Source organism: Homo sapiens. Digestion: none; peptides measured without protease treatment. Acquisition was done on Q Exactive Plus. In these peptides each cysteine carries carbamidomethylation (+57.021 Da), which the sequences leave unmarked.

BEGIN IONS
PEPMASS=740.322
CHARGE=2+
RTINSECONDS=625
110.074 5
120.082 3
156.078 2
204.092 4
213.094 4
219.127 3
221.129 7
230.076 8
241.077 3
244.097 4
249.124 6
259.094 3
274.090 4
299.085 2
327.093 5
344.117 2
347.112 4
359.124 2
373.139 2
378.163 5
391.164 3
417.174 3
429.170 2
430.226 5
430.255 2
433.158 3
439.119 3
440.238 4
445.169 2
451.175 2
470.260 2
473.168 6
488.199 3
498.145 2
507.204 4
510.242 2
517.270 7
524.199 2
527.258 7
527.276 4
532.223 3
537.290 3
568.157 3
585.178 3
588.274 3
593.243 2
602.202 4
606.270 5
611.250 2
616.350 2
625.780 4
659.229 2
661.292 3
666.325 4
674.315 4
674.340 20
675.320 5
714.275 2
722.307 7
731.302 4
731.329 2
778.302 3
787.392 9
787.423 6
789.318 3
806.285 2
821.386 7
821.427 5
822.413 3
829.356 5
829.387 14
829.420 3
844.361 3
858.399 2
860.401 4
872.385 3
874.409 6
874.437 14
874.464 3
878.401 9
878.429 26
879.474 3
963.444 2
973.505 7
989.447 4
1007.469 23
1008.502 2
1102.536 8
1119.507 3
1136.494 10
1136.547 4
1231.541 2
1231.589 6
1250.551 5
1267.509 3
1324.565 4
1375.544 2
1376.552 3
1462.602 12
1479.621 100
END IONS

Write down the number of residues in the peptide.
13 amino acid residues.

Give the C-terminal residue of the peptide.
H = histidine.

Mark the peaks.
156.078 y1, 213.094 y2, 440.238 y4, 527.276 y5, 674.340 y6, 878.429 y8, 1007.469 y9, 1136.494 y10, 1250.551 y11, 625.780 y11²⁺, 230.076 b2, 344.117 b3, 473.168 b4, 602.202 b5, 659.229 b6, 806.285 b7, 1267.509 b11, 1324.565 b12, 510.242 y5-NH3, 860.401 y8-H2O, 989.447 y9-H2O, 1119.507 y10-NH3, 327.093 b3-NH3, 585.178 b5-NH3, 445.169 a4, 778.302 a7, 731.302 precursor-H2O²⁺, 1479.621 precursor, 110.074 immonium H, 120.082 immonium F

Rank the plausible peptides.
- NDNEEGFFSARGH	0.99

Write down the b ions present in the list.
b2, b3, b4, b5, b6, b7, b11 and b12.